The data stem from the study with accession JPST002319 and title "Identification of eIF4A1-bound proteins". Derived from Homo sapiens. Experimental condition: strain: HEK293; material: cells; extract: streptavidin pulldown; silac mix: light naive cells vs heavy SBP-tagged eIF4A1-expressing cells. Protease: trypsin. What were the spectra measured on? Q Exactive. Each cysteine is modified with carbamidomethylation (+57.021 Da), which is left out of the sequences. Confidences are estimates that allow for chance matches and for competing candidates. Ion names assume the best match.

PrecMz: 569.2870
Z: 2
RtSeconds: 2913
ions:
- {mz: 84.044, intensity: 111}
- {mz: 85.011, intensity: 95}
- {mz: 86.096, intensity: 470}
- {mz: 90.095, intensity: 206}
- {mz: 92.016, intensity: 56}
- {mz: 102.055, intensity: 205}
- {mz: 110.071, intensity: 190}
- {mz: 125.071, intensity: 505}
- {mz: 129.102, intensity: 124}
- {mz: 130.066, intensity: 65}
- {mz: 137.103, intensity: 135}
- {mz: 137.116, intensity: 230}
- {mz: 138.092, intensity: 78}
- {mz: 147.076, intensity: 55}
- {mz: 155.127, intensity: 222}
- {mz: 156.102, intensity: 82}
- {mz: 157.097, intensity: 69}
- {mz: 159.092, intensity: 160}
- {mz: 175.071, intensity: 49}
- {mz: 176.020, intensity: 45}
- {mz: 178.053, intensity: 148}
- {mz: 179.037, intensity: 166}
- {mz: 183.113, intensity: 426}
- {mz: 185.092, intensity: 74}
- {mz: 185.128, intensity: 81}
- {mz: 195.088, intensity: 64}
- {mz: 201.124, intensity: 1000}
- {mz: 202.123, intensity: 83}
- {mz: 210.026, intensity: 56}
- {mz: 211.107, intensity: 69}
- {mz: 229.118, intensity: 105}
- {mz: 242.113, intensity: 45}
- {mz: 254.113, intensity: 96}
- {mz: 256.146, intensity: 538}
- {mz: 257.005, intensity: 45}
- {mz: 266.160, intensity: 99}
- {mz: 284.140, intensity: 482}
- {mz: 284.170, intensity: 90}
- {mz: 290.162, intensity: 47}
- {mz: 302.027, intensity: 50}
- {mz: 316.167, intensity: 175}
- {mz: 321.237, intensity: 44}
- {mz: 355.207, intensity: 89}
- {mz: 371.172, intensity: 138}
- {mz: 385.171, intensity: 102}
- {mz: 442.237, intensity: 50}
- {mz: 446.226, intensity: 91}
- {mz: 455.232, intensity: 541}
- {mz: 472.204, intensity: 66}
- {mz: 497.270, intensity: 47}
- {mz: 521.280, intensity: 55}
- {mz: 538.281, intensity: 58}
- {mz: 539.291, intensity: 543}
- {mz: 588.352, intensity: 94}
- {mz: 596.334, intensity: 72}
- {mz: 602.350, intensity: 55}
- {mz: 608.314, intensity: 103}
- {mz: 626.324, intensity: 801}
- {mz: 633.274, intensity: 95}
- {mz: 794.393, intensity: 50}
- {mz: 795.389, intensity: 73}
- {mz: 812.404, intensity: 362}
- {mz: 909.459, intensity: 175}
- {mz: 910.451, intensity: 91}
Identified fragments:
155.127,y1 +K(+8)
284.170,y2 +E
355.207,y3 +A
442.237,y4 +S
539.291,y5 +P
626.324,y6 +S
812.404,y7 +W
909.459,y8 +P
455.232,y8 2+
229.118,b2 +EV
137.116,y1-H2O
266.160,y2-H2O
521.280,y5-H2O
608.314,y6-H2O
794.393,y7-H2O
446.226,y8-H2O 2+
211.107,b2-H2O
102.055,a1
201.124,a2
157.097,internal SP-CO
185.092,internal SP
256.146,internal PW-CO
284.140,internal PW
371.172,internal PWS
385.171,internal PSAE
84.044,Imm-E-H2O
159.092,Imm-W
Putative IDs:
1. EVPWSPSAEK(+8), confident
Mods: a heavy SILAC label on K10
Molecular formula: C45[13C]6H76N10[15N]2O17
Calculated monoisotopic mass: 1136.5593 Da
Precursor error: +0.1 ppm
Backbone bonds with an ion: 8 of 9
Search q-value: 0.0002
Protein match: Protein PRRC2B (PRRC2B, Q5JSZ5)
Location: 552-561
Taxon: Homo sapiens
Observed mass: 1136.559 Da
Order not shown by the fragments: E1-V2